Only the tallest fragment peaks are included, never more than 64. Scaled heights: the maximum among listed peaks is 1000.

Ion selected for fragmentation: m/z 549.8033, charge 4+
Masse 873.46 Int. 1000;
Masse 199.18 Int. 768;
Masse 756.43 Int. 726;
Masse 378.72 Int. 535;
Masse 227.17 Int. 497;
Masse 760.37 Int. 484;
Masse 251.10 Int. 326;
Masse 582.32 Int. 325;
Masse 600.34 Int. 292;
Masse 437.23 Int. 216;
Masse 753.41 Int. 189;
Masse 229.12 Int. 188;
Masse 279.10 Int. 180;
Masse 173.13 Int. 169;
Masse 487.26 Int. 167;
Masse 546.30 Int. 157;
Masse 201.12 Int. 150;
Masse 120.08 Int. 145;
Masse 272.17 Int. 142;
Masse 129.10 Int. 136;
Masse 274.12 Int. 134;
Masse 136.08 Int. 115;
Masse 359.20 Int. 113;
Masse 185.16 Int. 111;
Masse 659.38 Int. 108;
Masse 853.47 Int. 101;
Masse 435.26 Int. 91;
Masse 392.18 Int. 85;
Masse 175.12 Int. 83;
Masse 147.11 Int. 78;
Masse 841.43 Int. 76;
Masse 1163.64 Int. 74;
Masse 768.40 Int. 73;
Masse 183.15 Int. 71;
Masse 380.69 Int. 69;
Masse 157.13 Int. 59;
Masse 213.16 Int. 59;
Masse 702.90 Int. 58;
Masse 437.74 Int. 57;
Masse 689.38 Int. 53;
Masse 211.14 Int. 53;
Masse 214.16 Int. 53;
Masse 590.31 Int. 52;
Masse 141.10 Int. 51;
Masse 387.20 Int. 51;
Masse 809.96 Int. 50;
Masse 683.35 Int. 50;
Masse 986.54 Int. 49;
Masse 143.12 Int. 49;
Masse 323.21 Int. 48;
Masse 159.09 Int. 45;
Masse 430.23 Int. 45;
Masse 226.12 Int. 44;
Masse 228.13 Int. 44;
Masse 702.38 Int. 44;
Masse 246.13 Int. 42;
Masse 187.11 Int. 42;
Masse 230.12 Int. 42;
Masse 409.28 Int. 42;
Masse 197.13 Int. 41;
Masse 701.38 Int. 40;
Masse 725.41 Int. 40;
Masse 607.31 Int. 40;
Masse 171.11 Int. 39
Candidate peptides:
  DYLVSLGATLPPKPADKPEGK (99%)
PTMs: none
Error: +0.1 ppm
Bond coverage: 10 of 20
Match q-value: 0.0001
Source protein: STI1 domain-containing protein (hip-1, G5EE04)
Protein positions: 31-51
Precursor neutral mass: 2195.184 Da
What each peak is: 129.10 [y1-H2O], 136.08 [Y immonium], 147.11 [y1], 187.11 [y2-NH3], 251.10 [a2], 279.10 [b2], 392.18 [b3], 430.23 [y4], 582.32 [y11 2+], 689.38 [y13 2+], 753.41 [y15 2+], 809.96 [y16 2+], 841.43 [y8], 853.47 [y17 2+], 1163.64 [y11]

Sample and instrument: Organism of origin: Caenorhabditis elegans. Experimental condition: material: embryos; treatment: heat stress (26 °C); extract: GFP-Trap immunoprecipitation. Proteolytic enzyme: trypsin. The mass spectrometer used was Orbitrap Exploris 480, with HCD as the fragmentation method.